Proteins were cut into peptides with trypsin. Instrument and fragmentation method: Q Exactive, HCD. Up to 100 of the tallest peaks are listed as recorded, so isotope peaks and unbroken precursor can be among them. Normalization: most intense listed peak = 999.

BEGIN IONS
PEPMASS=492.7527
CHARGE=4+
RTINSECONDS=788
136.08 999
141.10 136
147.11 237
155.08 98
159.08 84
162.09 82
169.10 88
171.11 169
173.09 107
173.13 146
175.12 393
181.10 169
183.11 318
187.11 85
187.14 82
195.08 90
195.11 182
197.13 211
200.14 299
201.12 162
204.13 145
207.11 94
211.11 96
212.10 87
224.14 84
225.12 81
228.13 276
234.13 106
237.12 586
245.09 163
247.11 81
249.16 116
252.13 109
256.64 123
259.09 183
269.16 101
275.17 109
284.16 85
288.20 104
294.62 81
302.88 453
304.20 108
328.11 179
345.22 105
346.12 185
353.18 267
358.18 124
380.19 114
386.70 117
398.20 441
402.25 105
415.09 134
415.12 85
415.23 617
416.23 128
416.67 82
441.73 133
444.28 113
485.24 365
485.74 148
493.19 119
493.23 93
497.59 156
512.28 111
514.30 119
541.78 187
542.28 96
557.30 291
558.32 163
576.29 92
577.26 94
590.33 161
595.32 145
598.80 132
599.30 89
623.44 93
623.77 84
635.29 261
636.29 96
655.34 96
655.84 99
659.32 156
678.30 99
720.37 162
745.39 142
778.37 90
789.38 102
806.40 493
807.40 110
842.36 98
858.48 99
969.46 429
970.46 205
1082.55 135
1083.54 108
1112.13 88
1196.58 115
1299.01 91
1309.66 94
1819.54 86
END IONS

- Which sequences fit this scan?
  1. KTGQPM(ox)INLYTDRETGK | almost certain, 99%

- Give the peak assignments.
  136.08 Imm-Y
147.11 y1
187.11 y2-NH3
204.13 y2
256.64 b5^2+
269.16 b3-H2O
353.18 y6^2+
358.18 int. PM(ox)I
398.20 b4-NH3
415.23 b4
416.23 b4 M+1
485.24 y8^2+
485.74 y8^2+ M+1
512.28 b5
541.78 y9^2+
542.28 y9^2+ M+1
590.33 y5
595.32 b6-CH4SO
598.80 y10^2+
599.30 y10^2+ M+1
655.34 y11^2+
655.84 y11^2+ M+1
659.32 b6
789.38 y7-NH3
806.40 y7
807.40 y7 M+1
969.46 y8
970.46 y8 M+1
1082.55 y9
1083.54 y9 M+1
1196.58 y10
1309.66 y11

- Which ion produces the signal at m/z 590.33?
  The m/z 590.33 peak is y5, meaning the last 5 residues (RETGK), charge 1+.

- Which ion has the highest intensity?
  Peak at m/z 136.08, assigned Imm-Y: the immonium ion of tyrosine.

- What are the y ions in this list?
  y1, y2, y5, y6, y7, y8, y9, y10 and y11.

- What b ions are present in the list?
  b4, b5 and b6.